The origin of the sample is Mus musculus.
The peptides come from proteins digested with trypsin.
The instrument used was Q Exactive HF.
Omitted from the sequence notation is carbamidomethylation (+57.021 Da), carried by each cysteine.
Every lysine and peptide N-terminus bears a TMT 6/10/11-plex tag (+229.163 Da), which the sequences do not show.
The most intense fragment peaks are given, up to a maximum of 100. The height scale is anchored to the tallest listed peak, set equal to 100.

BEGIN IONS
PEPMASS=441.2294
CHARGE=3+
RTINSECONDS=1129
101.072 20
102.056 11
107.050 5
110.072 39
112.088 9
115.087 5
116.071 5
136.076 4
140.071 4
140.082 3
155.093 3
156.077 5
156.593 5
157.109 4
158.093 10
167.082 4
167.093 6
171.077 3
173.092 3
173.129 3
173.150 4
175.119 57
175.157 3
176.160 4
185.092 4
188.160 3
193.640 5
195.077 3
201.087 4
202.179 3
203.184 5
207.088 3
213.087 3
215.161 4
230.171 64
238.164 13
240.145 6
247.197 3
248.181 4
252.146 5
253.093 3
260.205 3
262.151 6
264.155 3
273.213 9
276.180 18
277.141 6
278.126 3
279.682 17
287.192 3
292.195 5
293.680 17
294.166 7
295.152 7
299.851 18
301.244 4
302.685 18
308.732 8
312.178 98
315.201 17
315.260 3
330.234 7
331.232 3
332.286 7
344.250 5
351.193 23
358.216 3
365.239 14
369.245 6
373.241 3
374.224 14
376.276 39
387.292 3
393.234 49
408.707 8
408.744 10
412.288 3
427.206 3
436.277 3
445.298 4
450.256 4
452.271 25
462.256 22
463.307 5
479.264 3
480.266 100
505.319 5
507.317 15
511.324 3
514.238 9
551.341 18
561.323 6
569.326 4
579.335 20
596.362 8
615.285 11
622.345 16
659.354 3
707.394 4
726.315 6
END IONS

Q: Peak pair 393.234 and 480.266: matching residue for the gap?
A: gap=87.032; residue=serine (S); residue mass=87.032

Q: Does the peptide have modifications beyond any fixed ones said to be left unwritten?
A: No reportable modification.

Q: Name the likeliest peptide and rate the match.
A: YSVQTSDHR
Match probability: 0.99

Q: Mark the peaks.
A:
480.266	b(2)
312.178	y(2)
230.171	intact tag
175.119	y(1)
393.234	b(1)
110.072	H immonium
452.271	a(2)
462.256	b(2)-H2O
101.072	Q immonium
579.335	b(3)
551.341	a(3)
365.239	a(1)
615.285	y(5)
158.093	y(1)-NH3
112.088	R-NH3 immonium
514.238	y(4)
294.166	y(2)-H2O
295.152	y(2)-NH3
726.315	y(6)-NH3
561.323	b(3)-H2O
156.593	y(2) 2+
136.076	Y immonium
707.394	b(4)
157.109	y(1)-H2O
427.206	y(3)
253.093	int DH